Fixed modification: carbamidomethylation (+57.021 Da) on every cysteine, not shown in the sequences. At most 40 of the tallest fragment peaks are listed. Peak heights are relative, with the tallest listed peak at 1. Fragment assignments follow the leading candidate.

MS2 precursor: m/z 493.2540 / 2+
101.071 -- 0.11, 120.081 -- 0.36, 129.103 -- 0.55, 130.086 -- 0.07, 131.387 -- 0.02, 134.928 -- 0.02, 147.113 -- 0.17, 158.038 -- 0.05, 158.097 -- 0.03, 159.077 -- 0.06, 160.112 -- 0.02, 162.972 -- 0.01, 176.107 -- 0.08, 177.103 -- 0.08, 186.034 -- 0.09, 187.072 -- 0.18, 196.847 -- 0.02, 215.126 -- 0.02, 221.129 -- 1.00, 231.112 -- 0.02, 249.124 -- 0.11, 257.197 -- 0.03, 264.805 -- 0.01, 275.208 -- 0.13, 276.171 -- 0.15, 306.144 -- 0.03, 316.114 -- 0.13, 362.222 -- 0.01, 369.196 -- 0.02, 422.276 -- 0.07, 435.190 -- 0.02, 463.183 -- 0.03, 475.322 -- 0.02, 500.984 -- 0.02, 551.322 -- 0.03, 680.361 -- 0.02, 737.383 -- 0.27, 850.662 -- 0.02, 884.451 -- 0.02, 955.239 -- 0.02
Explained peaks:
mz,ion
147.113,y1 +K
275.208,y2 +K
422.276,y3 +F
551.322,y4 +E
680.361,y5 +E
737.383,y6 +G
369.196,y6(2+)
884.451,y7 +F
249.124,b2 +TF
306.144,b3 +G
435.190,b4 +E
129.103,y1-18
130.086,y1-17
257.197,y2-18
231.112,b2-18
221.129,a2
159.077,int(GE-28)
187.072,int(GE)
276.171,int(FK)
316.114,int(GEE)
463.183,int(FGEE)
120.081,imm. F
Rank 1: TFGEEFKK 99%
Mods: none | Formula: C46H68N10O14 | Precursor error: +1.8 ppm | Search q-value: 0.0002 | Protein: Chloride anion exchanger (Slc26a3, Q9WVC8) | Organism: Mus musculus | Neutral mass: 984.493 Da | Residues whose order the peaks leave open: none

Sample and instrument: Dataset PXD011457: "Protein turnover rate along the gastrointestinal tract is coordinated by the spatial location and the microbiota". The material is from Mus musculus. Recorded for this sample: treatment: germ-free. Enzyme used for proteolysis: trypsin. Frag. method: HCD.